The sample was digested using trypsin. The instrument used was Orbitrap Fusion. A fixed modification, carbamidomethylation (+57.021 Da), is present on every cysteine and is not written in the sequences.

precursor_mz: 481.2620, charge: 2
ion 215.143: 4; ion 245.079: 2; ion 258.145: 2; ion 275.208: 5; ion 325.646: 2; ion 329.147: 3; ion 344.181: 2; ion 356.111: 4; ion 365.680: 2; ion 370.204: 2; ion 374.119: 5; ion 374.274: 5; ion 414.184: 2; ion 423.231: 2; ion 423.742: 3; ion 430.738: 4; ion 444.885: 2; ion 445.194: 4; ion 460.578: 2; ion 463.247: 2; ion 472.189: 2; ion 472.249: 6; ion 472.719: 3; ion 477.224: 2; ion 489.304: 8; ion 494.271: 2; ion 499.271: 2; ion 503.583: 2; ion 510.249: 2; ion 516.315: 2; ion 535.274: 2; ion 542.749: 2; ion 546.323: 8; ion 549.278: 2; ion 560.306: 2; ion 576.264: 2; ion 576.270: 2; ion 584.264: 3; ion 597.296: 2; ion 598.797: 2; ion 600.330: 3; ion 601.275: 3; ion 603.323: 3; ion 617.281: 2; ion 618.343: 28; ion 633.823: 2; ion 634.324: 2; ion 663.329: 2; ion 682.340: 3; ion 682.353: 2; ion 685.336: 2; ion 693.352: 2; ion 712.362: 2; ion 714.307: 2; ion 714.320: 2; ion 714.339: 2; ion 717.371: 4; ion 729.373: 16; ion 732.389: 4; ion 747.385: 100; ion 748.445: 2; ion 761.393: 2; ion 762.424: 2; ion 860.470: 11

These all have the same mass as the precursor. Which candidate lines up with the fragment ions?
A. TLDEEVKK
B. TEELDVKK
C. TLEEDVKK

Answer C: TLEEDVKK. Matched b and y ion counts: 5 for A, 5 for B and 8 for C.

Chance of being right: 99%
Assignments: 275.21 y2, 374.27 y3, 489.30 y4, 618.34 y5, 747.39 y6, 860.47 y7, 430.74 y7^2+, 344.18 b3, 600.33 y5-H2O, 729.37 y6-H2O, 365.68 y6-NH3^2+, 374.12 internal-EED